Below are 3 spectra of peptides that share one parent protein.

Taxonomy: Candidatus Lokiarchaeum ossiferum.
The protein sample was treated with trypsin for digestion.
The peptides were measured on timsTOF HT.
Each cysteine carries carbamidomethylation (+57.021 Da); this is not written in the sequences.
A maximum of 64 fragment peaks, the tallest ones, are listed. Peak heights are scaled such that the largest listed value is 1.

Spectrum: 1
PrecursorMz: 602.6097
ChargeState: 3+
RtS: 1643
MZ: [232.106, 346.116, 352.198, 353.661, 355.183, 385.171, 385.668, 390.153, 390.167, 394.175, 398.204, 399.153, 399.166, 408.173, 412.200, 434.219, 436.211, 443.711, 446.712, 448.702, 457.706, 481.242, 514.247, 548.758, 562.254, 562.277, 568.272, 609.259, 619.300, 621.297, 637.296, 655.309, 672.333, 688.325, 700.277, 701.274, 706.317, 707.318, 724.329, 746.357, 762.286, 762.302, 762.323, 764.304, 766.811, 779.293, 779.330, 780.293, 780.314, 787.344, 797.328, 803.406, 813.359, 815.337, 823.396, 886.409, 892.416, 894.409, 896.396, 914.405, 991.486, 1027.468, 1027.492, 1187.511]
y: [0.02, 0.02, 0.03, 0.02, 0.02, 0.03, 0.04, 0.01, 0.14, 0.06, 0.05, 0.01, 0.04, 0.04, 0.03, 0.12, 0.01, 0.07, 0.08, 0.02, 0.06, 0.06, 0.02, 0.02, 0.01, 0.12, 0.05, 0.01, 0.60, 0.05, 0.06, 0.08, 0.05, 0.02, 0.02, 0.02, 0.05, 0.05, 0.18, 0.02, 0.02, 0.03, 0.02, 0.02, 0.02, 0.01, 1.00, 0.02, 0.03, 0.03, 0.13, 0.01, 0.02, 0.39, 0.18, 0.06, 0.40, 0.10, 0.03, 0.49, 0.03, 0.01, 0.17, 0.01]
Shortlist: {"TIHESSCVLCGQCVR": "99%"}
Ions assigned:
346.116	internal CGQ
352.198	b3+
390.167	y6++
399.166	b7-H2O++
408.173	b7++
434.219	y3+
446.712	y7++
448.702	b8-H2O++
457.706	b8++
481.242	b4+
514.247	b9++
562.277	y4+
568.272	b5+
619.300	y5+
637.296	b6-H2O+
655.309	b6+
762.302	y6-NH3+
766.811	b13++
779.330	y6+
787.344	y13-H2O++
797.328	b7-H2O+
815.337	b7+
886.409	a8+
892.416	y7+
896.396	b8-H2O+
914.405	b8+
991.486	y8+
1027.492	b9+
1187.511	b10+

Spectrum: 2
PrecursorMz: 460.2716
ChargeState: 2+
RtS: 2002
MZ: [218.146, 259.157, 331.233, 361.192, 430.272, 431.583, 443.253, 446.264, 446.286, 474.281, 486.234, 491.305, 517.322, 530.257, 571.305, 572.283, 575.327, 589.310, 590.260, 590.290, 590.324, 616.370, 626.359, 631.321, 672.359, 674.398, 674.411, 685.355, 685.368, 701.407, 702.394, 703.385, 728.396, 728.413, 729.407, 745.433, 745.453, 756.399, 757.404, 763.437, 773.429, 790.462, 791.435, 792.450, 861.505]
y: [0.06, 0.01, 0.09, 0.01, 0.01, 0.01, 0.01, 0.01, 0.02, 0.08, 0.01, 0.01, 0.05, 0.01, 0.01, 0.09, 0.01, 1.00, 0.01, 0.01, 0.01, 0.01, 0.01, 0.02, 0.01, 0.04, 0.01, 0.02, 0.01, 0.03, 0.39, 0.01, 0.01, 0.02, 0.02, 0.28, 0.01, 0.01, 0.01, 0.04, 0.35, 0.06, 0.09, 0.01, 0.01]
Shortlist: {"RFGIDLAK": "99%"}
Ions assigned:
218.146	y2+
331.233	y3+
361.192	b3+
446.264	y4+
446.286	a4+
474.281	b4+
571.305	b5-H2O+
572.283	b5-NH3+
589.310	b5+
616.370	y6+
674.398	a6+
685.368	b6-NH3+
702.394	b6+
745.433	y7-H2O+
756.399	b7-NH3+
763.437	y7+
773.429	b7+

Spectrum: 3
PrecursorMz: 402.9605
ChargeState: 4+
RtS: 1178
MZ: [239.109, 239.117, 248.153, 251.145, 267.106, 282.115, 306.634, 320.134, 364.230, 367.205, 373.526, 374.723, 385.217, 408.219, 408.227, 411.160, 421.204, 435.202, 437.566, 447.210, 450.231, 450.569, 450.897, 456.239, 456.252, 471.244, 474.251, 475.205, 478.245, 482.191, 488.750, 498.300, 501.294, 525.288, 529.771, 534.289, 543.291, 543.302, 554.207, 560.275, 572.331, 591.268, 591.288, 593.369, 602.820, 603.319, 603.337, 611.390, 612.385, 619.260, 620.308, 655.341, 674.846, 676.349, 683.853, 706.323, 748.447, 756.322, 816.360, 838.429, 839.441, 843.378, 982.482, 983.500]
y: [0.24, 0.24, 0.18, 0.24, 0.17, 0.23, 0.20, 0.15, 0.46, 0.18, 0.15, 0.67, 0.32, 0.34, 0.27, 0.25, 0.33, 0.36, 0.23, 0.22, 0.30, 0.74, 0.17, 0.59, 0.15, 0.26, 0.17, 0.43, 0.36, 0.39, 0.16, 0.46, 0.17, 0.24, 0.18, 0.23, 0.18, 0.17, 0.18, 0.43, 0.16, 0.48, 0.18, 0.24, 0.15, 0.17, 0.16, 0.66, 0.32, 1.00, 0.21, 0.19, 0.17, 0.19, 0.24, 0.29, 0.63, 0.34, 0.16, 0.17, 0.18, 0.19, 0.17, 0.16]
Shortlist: {"ELGSHEAHHLLHTK": "99%"}
Ions assigned:
367.205	y3-H2O+
374.723	y6++
385.217	y3+
408.219	y10+++
411.160	internal GSHE
456.239	y12+++
475.205	internal HEAH
498.300	y4+
501.294	internal HHLL
534.289	y9-H2O++
543.291	y9++
593.369	y5-H2O+
602.820	y10-H2O++
603.319	y10-NH3++
611.390	y5+
655.341	y11++
674.846	y12-H2O++
683.853	y12++
706.323	b7-H2O+
748.447	y6+
843.378	b8-H2O+

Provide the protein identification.
NAD(P)H-quinone oxidoreductase subunit I, chloroplastic (NEF87_001209, A0ABY6HR14).

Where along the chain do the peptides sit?
TIHESSCVLCGQCVR (185-199), RFGIDLAK (391-398), ELGSHEAHHLLHTK (556-569).

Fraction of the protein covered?
37/579 residues (6%).